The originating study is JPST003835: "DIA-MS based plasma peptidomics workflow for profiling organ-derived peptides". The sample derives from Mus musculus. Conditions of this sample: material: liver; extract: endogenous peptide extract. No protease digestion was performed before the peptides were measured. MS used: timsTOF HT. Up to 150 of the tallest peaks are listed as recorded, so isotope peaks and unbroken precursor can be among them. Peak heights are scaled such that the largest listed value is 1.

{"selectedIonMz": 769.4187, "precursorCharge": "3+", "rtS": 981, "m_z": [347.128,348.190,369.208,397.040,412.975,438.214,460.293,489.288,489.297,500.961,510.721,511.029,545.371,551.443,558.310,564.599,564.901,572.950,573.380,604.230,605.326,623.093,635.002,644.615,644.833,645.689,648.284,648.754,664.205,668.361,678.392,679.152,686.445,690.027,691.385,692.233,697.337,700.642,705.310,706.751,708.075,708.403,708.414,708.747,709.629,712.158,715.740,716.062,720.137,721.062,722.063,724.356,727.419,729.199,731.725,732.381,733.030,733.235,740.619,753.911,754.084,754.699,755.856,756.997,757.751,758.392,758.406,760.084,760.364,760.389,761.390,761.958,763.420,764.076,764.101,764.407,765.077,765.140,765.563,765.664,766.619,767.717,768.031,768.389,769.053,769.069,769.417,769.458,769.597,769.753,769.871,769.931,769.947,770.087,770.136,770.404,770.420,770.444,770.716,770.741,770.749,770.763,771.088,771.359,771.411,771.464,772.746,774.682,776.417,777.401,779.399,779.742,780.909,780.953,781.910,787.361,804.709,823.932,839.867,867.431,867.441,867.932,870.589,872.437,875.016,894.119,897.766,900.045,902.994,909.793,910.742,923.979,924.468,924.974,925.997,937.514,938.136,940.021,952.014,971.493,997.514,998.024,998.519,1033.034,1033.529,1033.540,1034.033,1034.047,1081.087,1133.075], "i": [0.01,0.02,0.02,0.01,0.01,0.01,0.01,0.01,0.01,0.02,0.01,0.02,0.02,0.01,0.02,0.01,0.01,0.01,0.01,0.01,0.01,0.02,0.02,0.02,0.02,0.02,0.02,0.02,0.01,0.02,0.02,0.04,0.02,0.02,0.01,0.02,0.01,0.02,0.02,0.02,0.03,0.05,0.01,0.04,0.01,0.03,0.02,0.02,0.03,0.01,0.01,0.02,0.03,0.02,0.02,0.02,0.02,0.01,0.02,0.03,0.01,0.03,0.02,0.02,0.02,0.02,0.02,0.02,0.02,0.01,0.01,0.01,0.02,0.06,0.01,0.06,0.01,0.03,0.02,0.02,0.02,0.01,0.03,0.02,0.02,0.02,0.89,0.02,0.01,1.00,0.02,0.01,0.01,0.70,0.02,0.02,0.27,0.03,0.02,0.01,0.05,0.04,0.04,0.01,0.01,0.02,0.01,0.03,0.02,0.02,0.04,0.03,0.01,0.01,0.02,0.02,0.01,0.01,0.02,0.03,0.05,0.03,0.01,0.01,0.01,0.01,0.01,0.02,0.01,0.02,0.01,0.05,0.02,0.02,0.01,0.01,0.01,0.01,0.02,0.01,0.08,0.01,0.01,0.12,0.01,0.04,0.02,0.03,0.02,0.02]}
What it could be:
* IKAFLSSPEHVNRPINGNGKQ - very likely, 90%
Molecular formula: C101H164N32O30
Precursor mass error: +2.2 ppm
Matched intensity: 41%
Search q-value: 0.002
Measured neutral mass: 2305.234 Da
Residues the ladder does not order: S7-V11, N12-Q21
Identified fragments: 769.75 = precursor³⁺+i | 769.42 = precursor³⁺ | 1033.03 = y19²⁺ | 997.51 = y18²⁺ | 923.98 = y17²⁺ | 867.44 = y16²⁺ | 1033.54 = y19²⁺+i | 1034.05 = y19²⁺+2i | 731.73 = y20³⁺ | 1034.03 = y19²⁺+2i | 763.42 = precursor-H2O³⁺ | 1033.53 = y19²⁺+i | 998.52 = y18²⁺+2i | 823.93 = y15²⁺ | 605.33 = b11²⁺ | 573.38 = b5 | 998.02 = y18²⁺+i | 460.29 = b4